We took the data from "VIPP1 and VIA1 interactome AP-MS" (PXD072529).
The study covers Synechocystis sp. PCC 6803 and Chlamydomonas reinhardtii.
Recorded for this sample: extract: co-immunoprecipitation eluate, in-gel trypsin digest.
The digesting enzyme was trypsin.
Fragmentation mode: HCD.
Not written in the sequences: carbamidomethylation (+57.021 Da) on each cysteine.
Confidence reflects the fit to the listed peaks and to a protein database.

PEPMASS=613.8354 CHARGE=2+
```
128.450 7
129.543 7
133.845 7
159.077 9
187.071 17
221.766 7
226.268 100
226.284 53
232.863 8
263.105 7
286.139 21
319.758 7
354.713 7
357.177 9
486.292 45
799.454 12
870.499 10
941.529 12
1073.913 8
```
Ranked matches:
#1 GEVAADVVPLEK, high, 90%
Modifications: none; Molecular formula: C54H91N13O19; Monoisotopic mass: 1225.6554 Da; Error: +0.7 ppm; Intensity explained: 38%; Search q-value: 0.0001; Source protein: Uncharacterized protein (CHLRE_18g749797v5, A0A2K3CNK3); Protein positions: 1770-1781; Measured neutral mass: 1225.656 Da; Residues the ladder does not order: G1-E2, D6-V8, P9-K12
Explained peaks: {"486.29": "y4", "286.14": "b3", "187.07": "b2", "941.53": "y9", "799.45": "y7", "870.50": "y8", "357.18": "b4", "159.08": "a2"}